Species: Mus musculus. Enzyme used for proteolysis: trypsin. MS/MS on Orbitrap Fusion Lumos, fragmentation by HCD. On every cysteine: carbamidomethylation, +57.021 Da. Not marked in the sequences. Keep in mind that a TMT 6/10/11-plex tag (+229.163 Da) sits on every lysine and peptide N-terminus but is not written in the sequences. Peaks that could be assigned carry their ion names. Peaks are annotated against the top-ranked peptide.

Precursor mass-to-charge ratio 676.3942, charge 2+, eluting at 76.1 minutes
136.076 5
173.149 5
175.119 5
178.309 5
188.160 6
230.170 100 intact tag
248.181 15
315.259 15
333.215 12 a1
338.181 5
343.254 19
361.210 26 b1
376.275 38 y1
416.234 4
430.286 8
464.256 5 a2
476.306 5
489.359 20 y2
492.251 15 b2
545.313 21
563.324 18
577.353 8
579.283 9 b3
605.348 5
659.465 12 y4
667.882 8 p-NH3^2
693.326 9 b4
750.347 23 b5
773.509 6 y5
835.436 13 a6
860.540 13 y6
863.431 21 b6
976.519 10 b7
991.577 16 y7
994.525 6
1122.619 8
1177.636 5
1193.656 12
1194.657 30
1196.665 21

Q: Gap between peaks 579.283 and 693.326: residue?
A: Between the peaks lies a gap of 114.043, matching asparagine (N), for which the residue mass is 114.043.

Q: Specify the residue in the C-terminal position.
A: Lysine (K).

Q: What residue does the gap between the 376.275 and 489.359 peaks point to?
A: The peaks are 113.084 apart, matching leucine or isoleucine (L/I) with residue mass 113.084.

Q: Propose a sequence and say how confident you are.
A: MMSNGILK
Assignment confidence: firm

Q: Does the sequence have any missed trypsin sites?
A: Missed sites: 0.

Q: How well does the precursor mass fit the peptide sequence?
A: The expected m/z is 676.3957, making the error -2.3 ppm.

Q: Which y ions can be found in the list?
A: y1, y2, y4, y5, y6 and y7.